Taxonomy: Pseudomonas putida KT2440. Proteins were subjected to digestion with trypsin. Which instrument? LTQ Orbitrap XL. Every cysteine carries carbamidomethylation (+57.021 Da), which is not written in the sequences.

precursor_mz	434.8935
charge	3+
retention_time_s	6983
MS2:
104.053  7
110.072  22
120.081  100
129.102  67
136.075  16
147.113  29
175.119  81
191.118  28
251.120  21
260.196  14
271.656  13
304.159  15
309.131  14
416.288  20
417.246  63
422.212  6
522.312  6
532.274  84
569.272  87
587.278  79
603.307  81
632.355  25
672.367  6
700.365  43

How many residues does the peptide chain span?
11 residues.

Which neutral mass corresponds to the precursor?
Using (m/z − 1.00728) × 3, the mass is 1301.659 Da.

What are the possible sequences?
DREVSLADLER
Confidence: 99%
Alternatives: none

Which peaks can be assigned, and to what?
y1 175.119
y2 304.159
y3 417.246
y4 532.274
y5 603.307
b5 587.278
b6 700.365
b5-18 569.272
a6 672.367

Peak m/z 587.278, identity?
m/z 587.278, ion b5, the first 5 residues (DREVS), charge 1+.

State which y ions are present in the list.
y1, y2, y3, y4 and y5.

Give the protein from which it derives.
Cell division protein FtsA (ftsA, Q88N72), residues 101 to 111.

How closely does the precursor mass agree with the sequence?
Calculated m/z: 434.8931; error: +0.9 ppm.